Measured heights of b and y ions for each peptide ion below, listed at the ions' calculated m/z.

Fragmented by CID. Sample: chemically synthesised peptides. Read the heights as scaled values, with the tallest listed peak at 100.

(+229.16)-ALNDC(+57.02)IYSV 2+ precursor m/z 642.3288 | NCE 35
205.118 15 y2
301.207 1 b1
368.182 25 y3
414.291 8 b2
481.266 3 y4
528.334 7 b3
756.323 1 y6
803.392 8 b5
916.476 100 b6
1079.539 62 b7

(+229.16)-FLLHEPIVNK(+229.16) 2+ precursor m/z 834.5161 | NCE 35
376.276 12 y1
377.239 18 b1
490.319 42 y2
533.316 2 y7²⁺
589.387 10 y3
603.407 44 b3
646.400 2 y9²⁺
702.471 2 y4
740.466 28 b4
799.524 100 y5
869.508 68 b5
928.567 28 y6
966.561 1 b6
1065.625 45 y7
1079.645 5 b7
1178.709 24 y8
1291.794 10 y9
1292.756 10 b9

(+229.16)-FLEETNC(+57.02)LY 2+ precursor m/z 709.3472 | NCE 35
295.165 11 y2
377.239 7 b1
455.196 9 y3
490.323 23 b2
569.239 10 y4
619.365 100 b3
670.286 13 y5
748.408 13 b4
799.329 8 y6
849.456 11 b5
928.372 5 y7
963.498 15 b6
1041.456 4 y8
1123.529 44 b7
1236.613 8 b8

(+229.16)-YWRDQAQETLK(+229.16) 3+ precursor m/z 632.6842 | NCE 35
360.229 2 y4²⁺
368.211 13 b3²⁺
376.276 61 y1
393.234 15 b1
424.258 2 y5²⁺
425.724 90 b4²⁺
459.777 3 y6²⁺
489.360 53 y2
523.806 2 y7²⁺
525.272 14 b6²⁺
579.313 18 b2
581.319 5 y8²⁺
589.301 56 b7²⁺
590.407 100 y3
653.823 71 b8²⁺
659.370 5 y9²⁺
704.346 36 b9²⁺
719.450 54 y4
735.414 3 b3
752.409 41 y10²⁺
760.888 25 b10²⁺
847.509 23 y5
850.441 18 b4
918.546 13 y6
978.500 4 b5
1046.604 25 y7
1049.537 6 b6
1161.631 6 y8
1177.595 4 b7
1306.638 5 b8
1407.685 3 b9
1520.770 2 b10